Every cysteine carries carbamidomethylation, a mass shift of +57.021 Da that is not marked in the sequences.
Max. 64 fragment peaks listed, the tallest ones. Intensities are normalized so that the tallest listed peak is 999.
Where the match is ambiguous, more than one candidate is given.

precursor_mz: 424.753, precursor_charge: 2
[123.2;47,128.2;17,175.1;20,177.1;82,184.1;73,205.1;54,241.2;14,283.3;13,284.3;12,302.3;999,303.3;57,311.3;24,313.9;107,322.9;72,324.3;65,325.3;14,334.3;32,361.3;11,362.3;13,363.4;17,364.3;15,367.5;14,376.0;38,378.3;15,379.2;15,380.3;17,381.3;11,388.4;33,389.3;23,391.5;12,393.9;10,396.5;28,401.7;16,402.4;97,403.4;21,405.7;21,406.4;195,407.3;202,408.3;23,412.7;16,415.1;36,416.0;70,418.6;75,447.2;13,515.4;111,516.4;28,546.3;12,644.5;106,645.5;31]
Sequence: GFEIVKR
Chance of being right: 99%
PTMs: none | Chemical formula: C39H65N11O10 | Calculated monoisotopic mass: 847.4916 Da | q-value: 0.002 | Protein match: Chaperonin GroEL (groEL, P0C923) | Position in protein: 439-445 | Taxon: Borreliella burgdorferi | Neutral mass: 847.491 Da | Stretches of unproven order: V5-K6
Peak annotations:
y4: 515.4
y5-H2O^2+: 313.9
y5: 644.5
y3: 402.4
a2: 177.1
y5^2+: 322.9
prec-H2O^2+: 416.0
b2: 205.1
b3: 334.3
y5 M+1: 645.5
y6^2+: 396.5
y4 M+1: 516.4
y3 M+1: 403.4
y1: 175.1

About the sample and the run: Species: Borreliella burgdorferi. Cell lysate separated on 10-40% glycerol gradient into 20 fractions; filter-aided SDS/urea digestion with trypsin, C18 desalting; nanoAcquity BEH C18 nanoLC, LTQ Orbitrap Velos, top-10 data-dependent CID, label-free. Protein digestion was performed with trypsin. Data were collected with CID fragmentation on LTQ Orbitrap Velos. Expect fragment mass errors of up to 0.5 m/z.